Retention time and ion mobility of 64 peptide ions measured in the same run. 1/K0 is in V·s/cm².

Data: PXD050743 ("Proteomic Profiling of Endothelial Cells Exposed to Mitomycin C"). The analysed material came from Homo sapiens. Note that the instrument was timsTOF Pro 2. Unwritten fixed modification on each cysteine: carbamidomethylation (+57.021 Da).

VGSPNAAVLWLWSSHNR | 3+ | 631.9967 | 50.9 min | 0.895
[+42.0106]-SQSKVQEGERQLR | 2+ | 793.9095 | 16.4 min | 1.029
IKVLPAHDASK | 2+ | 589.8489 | 9.2 min | 0.901
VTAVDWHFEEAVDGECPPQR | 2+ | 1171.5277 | 36.6 min | 1.223
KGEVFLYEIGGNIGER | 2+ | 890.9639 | 41.3 min | 1.063
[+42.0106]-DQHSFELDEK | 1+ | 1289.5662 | 24.6 min | 1.547
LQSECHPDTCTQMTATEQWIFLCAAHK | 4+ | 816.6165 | 46.6 min | 0.994
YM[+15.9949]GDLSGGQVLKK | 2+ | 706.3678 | 14.4 min | 1.035
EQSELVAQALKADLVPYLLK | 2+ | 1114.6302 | 60.0 min | 1.342
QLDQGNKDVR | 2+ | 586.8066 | 6.1 min | 0.925
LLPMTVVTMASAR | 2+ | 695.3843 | 49.0 min | 1.042
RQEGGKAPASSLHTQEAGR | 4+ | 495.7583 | 6.4 min | 0.845
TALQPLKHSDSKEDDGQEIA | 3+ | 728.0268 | 15.1 min | 0.896
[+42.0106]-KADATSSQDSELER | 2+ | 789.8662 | 9.0 min | 1.003
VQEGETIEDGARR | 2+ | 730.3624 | 8.6 min | 1.006
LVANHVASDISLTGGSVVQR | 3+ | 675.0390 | 30.5 min | 0.970
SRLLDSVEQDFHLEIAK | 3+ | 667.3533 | 50.6 min | 0.929
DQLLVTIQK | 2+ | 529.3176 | 28.0 min | 0.863
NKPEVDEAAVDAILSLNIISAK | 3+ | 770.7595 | 60.4 min | 1.053
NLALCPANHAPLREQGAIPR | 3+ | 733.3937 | 25.1 min | 0.942
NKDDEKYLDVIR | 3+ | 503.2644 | 21.1 min | 0.772
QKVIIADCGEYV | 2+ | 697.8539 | 27.8 min | 0.992
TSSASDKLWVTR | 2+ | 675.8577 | 18.0 min | 0.981
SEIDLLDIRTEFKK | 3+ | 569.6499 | 41.5 min | 0.833
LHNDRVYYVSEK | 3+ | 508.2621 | 10.4 min | 0.818
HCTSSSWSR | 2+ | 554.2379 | 6.4 min | 0.863
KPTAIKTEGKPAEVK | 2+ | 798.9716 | 6.8 min | 1.078
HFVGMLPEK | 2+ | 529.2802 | 20.7 min | 0.869
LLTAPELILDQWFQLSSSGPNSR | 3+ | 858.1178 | 63.9 min | 0.947
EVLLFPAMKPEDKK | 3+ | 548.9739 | 34.0 min | 0.843
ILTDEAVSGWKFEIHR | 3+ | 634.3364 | 39.1 min | 0.884
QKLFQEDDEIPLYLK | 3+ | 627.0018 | 45.1 min | 0.875
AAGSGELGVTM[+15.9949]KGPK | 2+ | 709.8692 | 10.1 min | 1.025
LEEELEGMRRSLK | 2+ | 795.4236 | 20.1 min | 1.087
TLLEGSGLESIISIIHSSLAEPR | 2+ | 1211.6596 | 63.1 min | 1.427
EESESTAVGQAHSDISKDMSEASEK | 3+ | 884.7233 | 19.6 min | 0.979
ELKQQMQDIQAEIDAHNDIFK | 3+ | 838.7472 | 45.8 min | 1.036
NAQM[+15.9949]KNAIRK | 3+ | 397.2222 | 6.4 min | 0.724
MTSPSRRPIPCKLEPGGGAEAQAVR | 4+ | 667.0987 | 16.2 min | 0.929
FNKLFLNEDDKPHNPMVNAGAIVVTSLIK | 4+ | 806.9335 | 55.0 min | 1.051
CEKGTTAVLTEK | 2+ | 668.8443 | 9.8 min | 0.955
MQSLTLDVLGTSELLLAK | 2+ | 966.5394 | 61.9 min | 1.172
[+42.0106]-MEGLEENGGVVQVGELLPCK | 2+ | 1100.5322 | 58.2 min | 1.247
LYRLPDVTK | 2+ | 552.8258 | 23.0 min | 0.886
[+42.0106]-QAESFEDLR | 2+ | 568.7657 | 23.8 min | 0.890
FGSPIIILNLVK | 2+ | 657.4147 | 61.2 min | 0.956
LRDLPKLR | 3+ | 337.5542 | 15.0 min | 0.688
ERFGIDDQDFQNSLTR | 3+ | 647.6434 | 33.2 min | 0.846
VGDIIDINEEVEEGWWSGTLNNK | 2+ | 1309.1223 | 58.6 min | 1.306
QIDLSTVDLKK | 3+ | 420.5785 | 25.4 min | 0.733
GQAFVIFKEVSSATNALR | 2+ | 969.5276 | 53.1 min | 1.199
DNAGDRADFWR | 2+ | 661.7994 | 20.0 min | 0.930
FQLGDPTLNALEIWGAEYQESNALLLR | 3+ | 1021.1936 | 63.2 min | 1.168
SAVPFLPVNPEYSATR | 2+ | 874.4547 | 48.4 min | 1.074
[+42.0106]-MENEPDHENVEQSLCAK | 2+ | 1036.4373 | 23.1 min | 1.148
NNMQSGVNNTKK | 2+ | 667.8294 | 5.6 min | 0.928
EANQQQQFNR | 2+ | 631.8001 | 7.0 min | 0.895
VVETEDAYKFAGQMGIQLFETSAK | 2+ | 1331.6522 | 55.6 min | 1.385
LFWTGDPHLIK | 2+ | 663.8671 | 40.9 min | 0.982
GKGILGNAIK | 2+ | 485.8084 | 16.2 min | 0.835
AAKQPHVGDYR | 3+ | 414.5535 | 7.0 min | 0.762
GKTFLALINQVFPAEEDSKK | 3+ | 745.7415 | 54.8 min | 0.966
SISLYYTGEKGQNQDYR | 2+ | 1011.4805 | 21.7 min | 1.180
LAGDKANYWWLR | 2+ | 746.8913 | 37.3 min | 1.014